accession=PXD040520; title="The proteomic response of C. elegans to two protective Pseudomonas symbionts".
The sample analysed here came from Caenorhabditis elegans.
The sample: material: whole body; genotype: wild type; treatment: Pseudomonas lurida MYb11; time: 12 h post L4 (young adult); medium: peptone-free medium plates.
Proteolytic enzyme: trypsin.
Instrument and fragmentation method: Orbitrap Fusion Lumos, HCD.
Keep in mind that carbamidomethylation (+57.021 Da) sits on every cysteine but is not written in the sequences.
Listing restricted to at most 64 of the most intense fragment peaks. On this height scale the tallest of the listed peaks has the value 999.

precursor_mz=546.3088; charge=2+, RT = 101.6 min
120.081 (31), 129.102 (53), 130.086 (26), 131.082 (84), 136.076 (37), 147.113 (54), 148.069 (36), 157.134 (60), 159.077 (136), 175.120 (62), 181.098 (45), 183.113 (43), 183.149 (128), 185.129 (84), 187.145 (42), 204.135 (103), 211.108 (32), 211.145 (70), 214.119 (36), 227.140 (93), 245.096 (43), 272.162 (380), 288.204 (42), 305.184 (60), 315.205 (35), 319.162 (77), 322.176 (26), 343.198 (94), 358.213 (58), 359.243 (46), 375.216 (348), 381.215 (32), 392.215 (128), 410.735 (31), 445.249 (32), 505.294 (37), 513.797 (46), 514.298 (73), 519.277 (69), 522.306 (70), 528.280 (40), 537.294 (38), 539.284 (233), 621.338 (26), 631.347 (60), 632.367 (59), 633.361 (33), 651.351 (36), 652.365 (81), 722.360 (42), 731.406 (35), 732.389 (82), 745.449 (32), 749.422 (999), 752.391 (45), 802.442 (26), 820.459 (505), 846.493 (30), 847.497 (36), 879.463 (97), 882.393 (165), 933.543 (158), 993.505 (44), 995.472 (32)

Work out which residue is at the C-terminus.
Lysine, written K.

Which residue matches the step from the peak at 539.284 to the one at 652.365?
The observed gap, 113.081, agrees with the residue mass of leucine or isoleucine (L/I), 113.084.

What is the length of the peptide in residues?
It has 11 residues.

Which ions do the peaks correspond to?
y1 +K at 147.113; y2 +G at 204.135; y3 +T at 305.184; y4 +S at 392.215; y5 +F at 539.284; y6 +I at 652.365; y7 +P at 749.422; y7²⁺ at 375.216; y8 +A at 820.459; y8²⁺ at 410.735; y9 +I at 933.543; b2 +SA at 159.077; b3 +I at 272.162; b4 +A at 343.198; y1-H2O at 129.102; y1-NH3 at 130.086; y7-H2O at 731.406; y7-NH3 at 732.389; y8-H2O at 802.442; a2 at 131.082; a4 at 315.205; int(AI-CO) at 157.134; int(PI-CO) at 183.149; int(AI) at 185.129; int(PI) at 211.145; int(PIF) at 358.213; int(PIFS) at 445.249; immonium F at 120.081

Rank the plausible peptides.
SAIAPIFSTGK
Certainty: 0.99

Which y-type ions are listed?
y1, y2, y3, y4, y5, y6, y7, y8 and y9.